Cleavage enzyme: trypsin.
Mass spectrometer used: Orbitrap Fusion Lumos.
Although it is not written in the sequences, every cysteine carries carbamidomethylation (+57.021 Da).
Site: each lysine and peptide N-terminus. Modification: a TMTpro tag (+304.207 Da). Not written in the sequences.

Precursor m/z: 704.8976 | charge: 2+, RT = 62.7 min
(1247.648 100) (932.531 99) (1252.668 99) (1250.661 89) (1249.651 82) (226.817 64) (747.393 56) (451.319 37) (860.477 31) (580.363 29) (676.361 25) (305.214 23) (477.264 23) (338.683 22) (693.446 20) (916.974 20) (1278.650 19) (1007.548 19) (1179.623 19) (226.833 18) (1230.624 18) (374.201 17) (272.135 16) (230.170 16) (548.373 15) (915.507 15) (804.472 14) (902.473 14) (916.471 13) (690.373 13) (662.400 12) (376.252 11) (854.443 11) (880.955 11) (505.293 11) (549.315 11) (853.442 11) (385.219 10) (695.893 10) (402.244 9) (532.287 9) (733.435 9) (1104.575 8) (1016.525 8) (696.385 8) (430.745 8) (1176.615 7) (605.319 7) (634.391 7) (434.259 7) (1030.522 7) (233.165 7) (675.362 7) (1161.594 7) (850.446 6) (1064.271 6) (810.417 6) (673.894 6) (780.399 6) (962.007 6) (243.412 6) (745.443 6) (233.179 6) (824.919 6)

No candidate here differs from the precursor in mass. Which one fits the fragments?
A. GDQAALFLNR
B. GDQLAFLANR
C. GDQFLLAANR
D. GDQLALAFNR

A = GDQAALFLNR.

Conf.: confident
Fragment matches:
ion	m/z
y8	932.53
b5	747.39
b6	860.48
b4	676.36
cleaved tag	305.21
b2	477.26
b7	1007.55
y2-NH3	272.14
y8-NH3	915.51
y7	804.47
y5	662.40
y4	549.32
y3-NH3	385.22
p-H2O^2	695.89
y3	402.24
y4-NH3	532.29
y6	733.44
p-NH3^2	696.39
b3	605.32
y9-NH3	1030.52